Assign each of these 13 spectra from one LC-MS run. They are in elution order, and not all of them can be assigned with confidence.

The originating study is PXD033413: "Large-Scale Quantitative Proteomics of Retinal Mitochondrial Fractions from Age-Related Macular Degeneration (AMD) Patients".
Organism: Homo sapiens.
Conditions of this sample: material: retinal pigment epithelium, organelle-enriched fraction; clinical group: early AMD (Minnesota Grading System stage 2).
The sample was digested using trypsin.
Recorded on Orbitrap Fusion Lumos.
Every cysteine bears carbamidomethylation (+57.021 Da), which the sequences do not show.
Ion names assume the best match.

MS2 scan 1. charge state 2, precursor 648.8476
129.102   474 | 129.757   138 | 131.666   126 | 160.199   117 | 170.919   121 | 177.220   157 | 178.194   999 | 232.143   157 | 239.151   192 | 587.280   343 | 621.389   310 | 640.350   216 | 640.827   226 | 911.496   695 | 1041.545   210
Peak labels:
232.143,y2
239.151,b2-H2O
587.280,y5
911.496,y8
Rank 1: KQEPVKPEEGR
Probability correct: 90%
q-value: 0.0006

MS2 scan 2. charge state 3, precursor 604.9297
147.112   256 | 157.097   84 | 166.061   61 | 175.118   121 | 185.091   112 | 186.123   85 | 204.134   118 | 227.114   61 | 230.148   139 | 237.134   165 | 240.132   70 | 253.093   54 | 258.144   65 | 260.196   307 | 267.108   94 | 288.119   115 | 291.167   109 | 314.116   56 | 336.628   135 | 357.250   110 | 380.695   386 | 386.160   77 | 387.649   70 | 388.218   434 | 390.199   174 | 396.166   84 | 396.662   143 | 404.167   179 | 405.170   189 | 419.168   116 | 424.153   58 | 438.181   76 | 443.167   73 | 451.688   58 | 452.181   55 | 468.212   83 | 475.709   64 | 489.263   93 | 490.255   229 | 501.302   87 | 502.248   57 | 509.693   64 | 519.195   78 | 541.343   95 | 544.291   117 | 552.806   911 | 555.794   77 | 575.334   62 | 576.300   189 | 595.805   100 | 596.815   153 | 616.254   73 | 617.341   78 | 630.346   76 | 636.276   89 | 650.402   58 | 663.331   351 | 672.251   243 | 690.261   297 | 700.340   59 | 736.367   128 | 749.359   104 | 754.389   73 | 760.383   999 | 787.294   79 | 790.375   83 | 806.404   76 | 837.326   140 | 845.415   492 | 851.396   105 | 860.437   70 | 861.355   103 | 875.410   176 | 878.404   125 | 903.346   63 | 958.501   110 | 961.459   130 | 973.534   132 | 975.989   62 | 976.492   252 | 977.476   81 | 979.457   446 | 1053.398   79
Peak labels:
147.112,y1
258.144,y2-H2O
267.108,b2
336.628,b6-H2O++
380.695,y7++
386.160,b3-H2O
390.199,y3
404.167,b3
419.168,b7++
489.263,y4
519.195,b4
576.300,y5
663.331,y6
672.251,b6-H2O
690.261,b6
760.383,y7
837.326,b7
875.410,y8
1053.398,b9
Rank 1: EHHN(deam)GNFTDPSSVNEK
Probability correct: 85%
Alternatives: EHHNGN(deam)FTDPSSVNEK (prob. 15%)

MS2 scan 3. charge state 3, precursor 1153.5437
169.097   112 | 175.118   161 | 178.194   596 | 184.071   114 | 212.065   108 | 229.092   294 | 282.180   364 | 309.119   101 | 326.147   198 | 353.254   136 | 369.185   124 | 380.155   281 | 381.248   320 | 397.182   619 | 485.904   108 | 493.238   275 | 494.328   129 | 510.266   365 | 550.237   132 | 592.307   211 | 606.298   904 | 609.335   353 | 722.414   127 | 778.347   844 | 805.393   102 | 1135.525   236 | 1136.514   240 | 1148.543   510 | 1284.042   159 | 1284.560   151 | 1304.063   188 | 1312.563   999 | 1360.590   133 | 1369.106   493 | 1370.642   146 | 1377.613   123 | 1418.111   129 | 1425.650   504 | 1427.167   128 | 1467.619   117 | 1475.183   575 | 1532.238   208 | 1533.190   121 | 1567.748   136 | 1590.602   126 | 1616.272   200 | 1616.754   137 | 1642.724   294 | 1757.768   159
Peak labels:
169.097,internal PA
175.118,y1
212.065,b2-NH3
229.092,b2
282.180,internal PAI
309.119,b3-NH3
326.147,b3
369.185,a4
380.155,b4-NH3
381.248,internal PAIV
397.182,b4
493.238,b5-NH3
510.266,b5
550.237,y4
592.307,b6-NH3
609.335,b6
722.414,b7
805.393,y7
1148.543,y11
1284.042,y23++
1304.063,y24-NH3++
1312.563,y24++
1360.590,y13-NH3
1369.106,y25++
1377.613,y13
1425.650,y26++
1475.183,y27++
1642.724,y15
1757.768,y16
Rank 1: NNPAIVIIGN(-nh3)NGQIHYDHQNDGASQALASCQR
Probability correct: 15%
Alternatives: NNPAIVIIGNN(-nh3)GQIHYDHQNDGASQALASCQR (prob. 15%); NNPAIVIIGNNGQ(-nh3)IHYDHQNDGASQALASCQR (prob. 10%)

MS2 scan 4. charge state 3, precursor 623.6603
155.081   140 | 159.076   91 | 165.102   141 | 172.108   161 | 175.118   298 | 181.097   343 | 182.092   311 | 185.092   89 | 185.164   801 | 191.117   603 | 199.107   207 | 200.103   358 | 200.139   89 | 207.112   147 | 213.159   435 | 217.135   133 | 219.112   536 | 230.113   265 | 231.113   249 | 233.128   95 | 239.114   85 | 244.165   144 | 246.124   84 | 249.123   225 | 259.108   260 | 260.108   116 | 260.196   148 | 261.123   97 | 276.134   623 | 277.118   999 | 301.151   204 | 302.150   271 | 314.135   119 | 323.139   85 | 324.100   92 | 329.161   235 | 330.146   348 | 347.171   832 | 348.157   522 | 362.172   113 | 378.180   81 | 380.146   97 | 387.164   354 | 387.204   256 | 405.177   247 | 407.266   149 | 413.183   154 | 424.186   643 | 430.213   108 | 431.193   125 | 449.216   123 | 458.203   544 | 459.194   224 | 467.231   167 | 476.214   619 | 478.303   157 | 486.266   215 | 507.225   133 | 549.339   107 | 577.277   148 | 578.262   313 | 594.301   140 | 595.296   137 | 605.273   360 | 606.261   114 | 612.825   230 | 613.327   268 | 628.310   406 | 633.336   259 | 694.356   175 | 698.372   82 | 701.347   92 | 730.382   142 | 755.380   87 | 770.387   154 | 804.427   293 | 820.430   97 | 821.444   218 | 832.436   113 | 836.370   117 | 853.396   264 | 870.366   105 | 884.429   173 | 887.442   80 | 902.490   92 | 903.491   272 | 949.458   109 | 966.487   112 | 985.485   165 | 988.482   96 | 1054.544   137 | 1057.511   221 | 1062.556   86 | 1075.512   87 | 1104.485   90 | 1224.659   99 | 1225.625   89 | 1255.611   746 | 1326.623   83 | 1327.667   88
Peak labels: -
Rank 1: none found

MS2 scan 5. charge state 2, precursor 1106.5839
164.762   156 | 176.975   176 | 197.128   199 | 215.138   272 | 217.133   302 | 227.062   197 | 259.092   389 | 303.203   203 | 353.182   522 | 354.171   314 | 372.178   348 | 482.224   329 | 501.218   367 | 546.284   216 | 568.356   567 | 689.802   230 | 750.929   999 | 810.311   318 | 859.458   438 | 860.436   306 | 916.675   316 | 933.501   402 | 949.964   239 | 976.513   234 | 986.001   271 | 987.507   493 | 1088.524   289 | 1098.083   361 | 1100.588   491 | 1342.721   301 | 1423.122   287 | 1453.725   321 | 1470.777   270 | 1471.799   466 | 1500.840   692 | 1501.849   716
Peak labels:
215.138,a2
303.203,y3
372.178,b3
501.218,b4
546.284,y5
859.458,y8
976.513,y17-H2O++
987.507,y9
1098.083,p-NH3++
1100.588,y10
1342.721,y12
1470.777,y13
Rank 1: EIEELKQELIQAEIQN(deam)GVK
Probability correct: 95%

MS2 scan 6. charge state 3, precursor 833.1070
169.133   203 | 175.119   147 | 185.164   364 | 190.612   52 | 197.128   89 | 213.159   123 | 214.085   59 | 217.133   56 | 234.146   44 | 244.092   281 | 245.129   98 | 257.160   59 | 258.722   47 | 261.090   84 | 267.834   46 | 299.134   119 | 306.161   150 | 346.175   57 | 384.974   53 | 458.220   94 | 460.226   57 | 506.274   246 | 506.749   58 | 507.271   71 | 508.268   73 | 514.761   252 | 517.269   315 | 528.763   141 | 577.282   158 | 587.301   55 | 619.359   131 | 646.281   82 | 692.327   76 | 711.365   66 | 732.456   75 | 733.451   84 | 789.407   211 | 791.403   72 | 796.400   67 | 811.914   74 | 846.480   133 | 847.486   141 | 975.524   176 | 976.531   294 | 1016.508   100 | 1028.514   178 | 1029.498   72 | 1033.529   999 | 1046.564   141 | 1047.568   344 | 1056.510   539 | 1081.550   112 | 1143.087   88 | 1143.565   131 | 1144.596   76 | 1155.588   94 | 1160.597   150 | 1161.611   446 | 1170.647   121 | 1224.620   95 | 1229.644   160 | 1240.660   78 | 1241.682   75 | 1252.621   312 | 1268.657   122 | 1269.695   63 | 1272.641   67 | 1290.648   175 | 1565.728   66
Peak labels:
185.164,a2
213.159,b2
257.160,y2-H2O
346.175,internal PFT
460.226,y8-NH3++
508.268,b5-NH3
517.269,y9++
646.281,internal PFTNGE
789.407,y7
791.403,b7
1016.508,y9-NH3
1033.529,y9
1143.087,y21++
1155.588,b11
1229.644,y11
1240.660,a12
1268.657,b12
Rank 1: VIPSQEHLN(-nh3)GPLPVPFTNGEIQK
Probability correct: 35%

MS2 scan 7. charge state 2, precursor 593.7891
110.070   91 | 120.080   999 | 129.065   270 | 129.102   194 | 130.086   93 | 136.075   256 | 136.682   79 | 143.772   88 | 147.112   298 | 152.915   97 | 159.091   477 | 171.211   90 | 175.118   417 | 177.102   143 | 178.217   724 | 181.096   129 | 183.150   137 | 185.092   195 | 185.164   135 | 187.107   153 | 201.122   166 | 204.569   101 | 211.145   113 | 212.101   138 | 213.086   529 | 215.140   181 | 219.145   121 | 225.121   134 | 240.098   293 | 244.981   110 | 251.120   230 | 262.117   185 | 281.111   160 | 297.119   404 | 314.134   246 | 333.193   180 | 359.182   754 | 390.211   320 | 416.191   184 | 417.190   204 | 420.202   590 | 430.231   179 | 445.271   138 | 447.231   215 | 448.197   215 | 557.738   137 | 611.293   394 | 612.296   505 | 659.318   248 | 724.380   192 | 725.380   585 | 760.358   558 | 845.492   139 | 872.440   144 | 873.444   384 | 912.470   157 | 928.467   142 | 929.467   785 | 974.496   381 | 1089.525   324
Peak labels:
136.075,immonium Y
175.118,y1
185.092,a2
213.086,b2
314.134,b3
659.318,y5
760.358,y6
873.444,y7
974.496,y8
1089.525,y9
Rank 1: PDTLTYSAYR
Probability correct: 99%
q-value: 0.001

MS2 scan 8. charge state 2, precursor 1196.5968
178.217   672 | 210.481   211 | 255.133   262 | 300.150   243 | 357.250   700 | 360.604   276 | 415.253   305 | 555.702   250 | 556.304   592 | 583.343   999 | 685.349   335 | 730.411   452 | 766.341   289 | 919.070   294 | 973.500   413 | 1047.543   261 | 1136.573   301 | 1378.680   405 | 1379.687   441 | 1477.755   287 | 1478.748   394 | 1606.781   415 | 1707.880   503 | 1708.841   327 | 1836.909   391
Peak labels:
300.150,b3
357.250,y3
556.304,b5
583.343,y5
685.349,b6
730.411,y6
973.500,y8
1136.573,y9
1378.680,y11
1379.687,y11 iso1
1477.755,y12
1478.748,y12 iso1
1606.781,y13
1707.880,y14
1836.909,y15
Rank 1: N(deam)ALKQETEVELYNEFPEPIK
Probability correct: 90%
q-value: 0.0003

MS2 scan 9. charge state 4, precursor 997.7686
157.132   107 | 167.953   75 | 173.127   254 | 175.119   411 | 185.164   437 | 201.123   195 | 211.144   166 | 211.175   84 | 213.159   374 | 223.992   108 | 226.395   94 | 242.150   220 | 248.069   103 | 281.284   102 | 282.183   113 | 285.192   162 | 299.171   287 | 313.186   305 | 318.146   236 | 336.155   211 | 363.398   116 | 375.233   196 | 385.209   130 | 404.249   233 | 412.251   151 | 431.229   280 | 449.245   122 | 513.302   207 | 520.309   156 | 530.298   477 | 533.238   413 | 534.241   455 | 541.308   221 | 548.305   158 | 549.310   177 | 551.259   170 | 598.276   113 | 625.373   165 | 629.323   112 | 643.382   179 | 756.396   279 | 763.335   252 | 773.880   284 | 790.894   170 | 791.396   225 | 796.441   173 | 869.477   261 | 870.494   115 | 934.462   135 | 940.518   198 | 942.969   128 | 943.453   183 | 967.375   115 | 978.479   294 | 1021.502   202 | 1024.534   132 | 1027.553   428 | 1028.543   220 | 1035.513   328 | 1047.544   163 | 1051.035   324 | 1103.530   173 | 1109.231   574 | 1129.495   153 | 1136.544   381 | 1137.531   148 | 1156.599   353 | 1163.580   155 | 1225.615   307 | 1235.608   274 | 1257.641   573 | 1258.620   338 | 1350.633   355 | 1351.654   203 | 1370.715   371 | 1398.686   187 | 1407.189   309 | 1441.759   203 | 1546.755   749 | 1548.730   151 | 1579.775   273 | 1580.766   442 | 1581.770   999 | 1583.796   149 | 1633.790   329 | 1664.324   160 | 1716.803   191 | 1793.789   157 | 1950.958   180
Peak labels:
185.164,a2
213.159,b2
282.183,b3-H2O
313.186,internal SKP
318.146,internal SFT-H2O
336.155,internal SFT
385.209,internal PSLS
404.249,y4
412.251,internal KPSV
513.302,internal PSLSK
520.309,a5
530.298,b5-H2O
541.308,y5
548.305,b5
549.310,b5 iso1
629.323,y12++
643.382,b6-H2O
756.396,y7
869.477,y8
940.518,y9
1027.553,y10
1051.035,y21++
1109.231,y32+++
1156.599,y11
1257.641,y12
1370.715,y13
1398.686,y27-NH3++
1407.189,y27++
1441.759,y14
Rank 1: VLSFTIPSLSKPSVYHEPSSIGSMALTESALSQHGLSK via the M+2 peak
Probability correct: 90%
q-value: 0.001

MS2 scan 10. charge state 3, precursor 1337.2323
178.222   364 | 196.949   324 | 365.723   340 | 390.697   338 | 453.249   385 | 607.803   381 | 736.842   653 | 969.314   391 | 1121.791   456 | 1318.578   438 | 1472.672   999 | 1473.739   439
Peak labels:
736.842,y14++
1318.578,y12
1472.672,y14
Rank 1: NAAESSNGCSNNM(ox)NACQQICLPVPGGLFSCACATGFK via the M+1 peak
Probability correct: 50%

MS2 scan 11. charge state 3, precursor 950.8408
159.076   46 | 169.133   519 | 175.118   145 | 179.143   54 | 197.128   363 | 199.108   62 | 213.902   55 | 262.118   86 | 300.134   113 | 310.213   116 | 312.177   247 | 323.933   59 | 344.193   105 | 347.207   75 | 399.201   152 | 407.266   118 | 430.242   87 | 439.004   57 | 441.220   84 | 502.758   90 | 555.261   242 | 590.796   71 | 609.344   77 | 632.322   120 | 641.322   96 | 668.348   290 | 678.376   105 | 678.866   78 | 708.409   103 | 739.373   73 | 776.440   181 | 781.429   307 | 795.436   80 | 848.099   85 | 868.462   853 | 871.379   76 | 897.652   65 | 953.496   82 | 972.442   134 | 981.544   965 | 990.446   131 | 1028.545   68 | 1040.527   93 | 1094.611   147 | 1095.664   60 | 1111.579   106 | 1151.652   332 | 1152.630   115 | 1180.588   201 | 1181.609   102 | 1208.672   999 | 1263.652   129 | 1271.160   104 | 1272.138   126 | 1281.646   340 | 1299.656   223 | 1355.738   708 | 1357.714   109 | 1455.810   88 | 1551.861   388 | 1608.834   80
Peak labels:
159.076,internal GT
169.133,a2
175.118,y1
197.128,b2
199.108,internal TP
262.118,internal FGG
300.134,internal PW(ox)
310.213,b3
312.177,y2
344.193,internal PVF
399.201,internal PW(ox)V
407.266,b4
441.220,y3
555.261,y4
609.344,b5
668.348,y5
678.376,y12++
708.409,b6
776.440,y14++
781.429,y6
795.436,b7
868.462,y7
953.496,b9
981.544,y8
1028.545,y20++
1040.527,b10
1111.579,b11
1151.652,y10
1180.588,b12-H2O
1208.672,y11
1271.160,y24++
1281.646,b13-H2O
1299.656,b13
1355.738,y12
1551.861,y14
Rank 1: VPIPW(ox)VSGTSASTPVFGGILSLINEHR
Probability correct: 70%

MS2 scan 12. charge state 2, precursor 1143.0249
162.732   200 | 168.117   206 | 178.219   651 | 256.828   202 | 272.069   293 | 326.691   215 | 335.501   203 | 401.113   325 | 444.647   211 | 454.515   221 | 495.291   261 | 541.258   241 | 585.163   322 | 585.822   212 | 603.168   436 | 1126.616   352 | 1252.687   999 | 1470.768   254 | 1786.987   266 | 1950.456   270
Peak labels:
272.069,b2
401.113,b3
495.291,internal PGNIL
585.163,b5-H2O
603.168,b5
1252.687,y11
Rank 1: CQ(-nh3)ESDMADLPGNILLYYTAK
Probability correct: 40%

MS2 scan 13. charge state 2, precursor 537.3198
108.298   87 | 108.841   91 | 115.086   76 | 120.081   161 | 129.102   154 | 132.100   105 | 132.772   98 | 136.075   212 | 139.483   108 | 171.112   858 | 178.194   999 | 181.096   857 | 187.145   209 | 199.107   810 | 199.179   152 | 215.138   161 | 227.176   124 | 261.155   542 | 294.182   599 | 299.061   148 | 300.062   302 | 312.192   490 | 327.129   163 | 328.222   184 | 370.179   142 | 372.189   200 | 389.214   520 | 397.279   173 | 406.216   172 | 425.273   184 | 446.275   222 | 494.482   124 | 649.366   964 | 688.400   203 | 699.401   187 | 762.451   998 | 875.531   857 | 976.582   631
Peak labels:
120.081,immonium F
129.102,y1-H2O
171.112,a2
181.096,b2-H2O
187.145,internal TL-CO
199.107,b2
199.179,internal LI-CO
215.138,internal TL
227.176,internal LI
261.155,y3
294.182,b3-H2O
312.192,b3
328.222,internal TLI
372.189,y4-NH3
389.214,y4
397.279,a4
425.273,b4
649.366,y6
762.451,y7
875.531,y8
976.582,y9
Rank 1: PTLILFQGGK
Probability correct: 99%
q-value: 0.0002